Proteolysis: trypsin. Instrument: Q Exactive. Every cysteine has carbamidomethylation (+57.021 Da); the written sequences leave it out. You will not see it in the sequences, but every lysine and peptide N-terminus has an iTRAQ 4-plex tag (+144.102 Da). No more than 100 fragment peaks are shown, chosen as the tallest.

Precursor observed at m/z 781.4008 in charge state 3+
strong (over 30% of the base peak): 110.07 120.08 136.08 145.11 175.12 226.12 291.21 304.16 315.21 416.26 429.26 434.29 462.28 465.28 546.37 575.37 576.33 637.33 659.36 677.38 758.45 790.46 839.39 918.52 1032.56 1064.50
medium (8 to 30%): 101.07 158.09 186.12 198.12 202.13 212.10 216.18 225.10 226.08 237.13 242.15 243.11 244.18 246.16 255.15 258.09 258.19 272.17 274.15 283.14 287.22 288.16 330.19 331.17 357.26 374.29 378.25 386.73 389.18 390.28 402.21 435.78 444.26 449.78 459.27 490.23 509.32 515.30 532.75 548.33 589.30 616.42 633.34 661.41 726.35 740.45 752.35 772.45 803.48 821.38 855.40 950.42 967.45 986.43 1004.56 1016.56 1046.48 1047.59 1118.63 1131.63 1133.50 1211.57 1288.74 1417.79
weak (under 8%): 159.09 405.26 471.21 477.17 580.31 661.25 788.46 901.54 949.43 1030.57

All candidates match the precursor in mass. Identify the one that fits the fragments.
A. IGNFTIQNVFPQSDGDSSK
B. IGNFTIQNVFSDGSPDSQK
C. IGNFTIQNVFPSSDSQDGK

Answer: A, IGNFTIQNVFPQSDGDSSK. Count of matched b and y ions: 20 for A, 13 for B and 14 for C.

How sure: 99%
Ions assigned: y1 +K (291.21); y2 +S (378.25); y3 +S (465.28); y4 +D (580.31); y5 +G (637.33); y6 +D (752.35); y7 +S (839.39); y8 +Q (967.45); y9 +P (1064.50); y9²⁺ (532.75); y10 +F (1211.57); b1 +I (258.19); b2 +G (315.21); b3 +N (429.26); b4 +F (576.33); b5 +T (677.38); b6 +I (790.46); b7 +Q (918.52); b8 +N (1032.56); b9 +V (1131.63); y7-H2O (821.38); y8-H2O (949.43); y8-NH3 (950.42); y9-H2O (1046.48); b5-H2O (659.36); b6-H2O (772.45); a2 (287.22); a4 (548.33); a8 (1004.56); internal PQ-CO (198.12); internal PQ (226.12); internal IQ (242.15); internal QN (243.11); Q immonium (101.07); F immonium (120.08); tag ion (145.11)